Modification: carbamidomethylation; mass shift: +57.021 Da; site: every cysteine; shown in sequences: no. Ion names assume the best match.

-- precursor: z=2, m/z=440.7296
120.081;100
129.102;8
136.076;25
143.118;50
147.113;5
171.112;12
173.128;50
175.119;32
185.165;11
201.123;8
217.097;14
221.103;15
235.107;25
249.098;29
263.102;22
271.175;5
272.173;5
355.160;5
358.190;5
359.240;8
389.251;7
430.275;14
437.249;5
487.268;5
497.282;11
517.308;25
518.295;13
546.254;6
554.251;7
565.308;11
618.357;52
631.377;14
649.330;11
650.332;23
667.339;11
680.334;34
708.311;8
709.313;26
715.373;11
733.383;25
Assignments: y1+ at 175.119, y3+ at 359.240, y4+ at 430.275, y5+ at 517.308, y6+ at 618.357, y7+ at 733.383, b2+ at 263.102, y2-NH3+ at 271.175, y7-H2O+ at 715.373, y7-H2O++ at 358.190, a2+ at 235.107, immonium F at 120.081
Candidate: FDTSAALR
Chance of being right: 99%
Could also be: none found
Measured neutral mass: 879.445 Da
Order taken from the database: A6-L7

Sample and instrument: Sample source (organism): Marchantia polymorpha. The sample: run type: fraction series; material: thallus with rhizoids; pooled conditions: Tak-1, Tak-2, Mpfer-1, Mpmri-1; extract: strong cation exchange fractionation; fraction: SCX fraction 7. Digestion: trypsin. Acquisition: HCD on Q Exactive Plus.